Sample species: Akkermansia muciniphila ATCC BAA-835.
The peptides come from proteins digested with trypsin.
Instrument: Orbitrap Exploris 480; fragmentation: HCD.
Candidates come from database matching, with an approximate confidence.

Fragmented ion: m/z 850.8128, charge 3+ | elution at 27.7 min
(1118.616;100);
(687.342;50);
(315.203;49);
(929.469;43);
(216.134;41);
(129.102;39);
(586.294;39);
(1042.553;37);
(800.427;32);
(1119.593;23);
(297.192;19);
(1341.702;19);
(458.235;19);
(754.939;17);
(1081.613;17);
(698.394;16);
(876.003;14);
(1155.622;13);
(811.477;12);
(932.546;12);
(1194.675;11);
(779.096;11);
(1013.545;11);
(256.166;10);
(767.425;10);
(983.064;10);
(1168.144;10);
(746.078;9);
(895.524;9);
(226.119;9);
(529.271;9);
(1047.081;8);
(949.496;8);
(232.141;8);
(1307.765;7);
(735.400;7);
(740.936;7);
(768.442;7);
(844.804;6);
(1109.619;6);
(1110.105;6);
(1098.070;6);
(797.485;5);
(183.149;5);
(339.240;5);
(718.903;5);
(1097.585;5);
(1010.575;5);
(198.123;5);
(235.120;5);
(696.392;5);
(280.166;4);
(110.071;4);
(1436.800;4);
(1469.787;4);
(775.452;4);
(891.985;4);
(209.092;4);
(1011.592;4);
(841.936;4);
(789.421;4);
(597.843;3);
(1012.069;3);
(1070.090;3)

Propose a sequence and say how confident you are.
SKVPLKDELAKGEIIELTGAPEGR
Posterior probability: 99%

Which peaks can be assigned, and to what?
b2-H2O: 198.123
b2: 216.134
int GAP: 226.119
y2: 232.141
b3-H2O: 297.192
b3: 315.203
int PLK: 339.240
y4: 458.235
y5: 529.271
y6: 586.294
y7: 687.342
int PLKDEL: 696.392
b13^2: 698.394
y14^2: 735.400
y21^3: 746.078
b14^2: 754.939
y22^3: 779.096
y8: 800.427
b15^2: 811.477
precursor-H2O^3: 844.804
b16^2: 876.003
y17^2: 891.985
y9: 929.469
b17^2: 932.546
y18^2: 949.496
b18^2: 983.064
b9: 1010.575
y19^2: 1013.545
y10: 1042.553
y20^2: 1070.090
b10: 1081.613
y21-H2O^2: 1109.619
y21-NH3^2: 1110.105
y21^2: 1118.616
y11: 1155.622
y22^2: 1168.144
y13: 1341.702
y14: 1469.787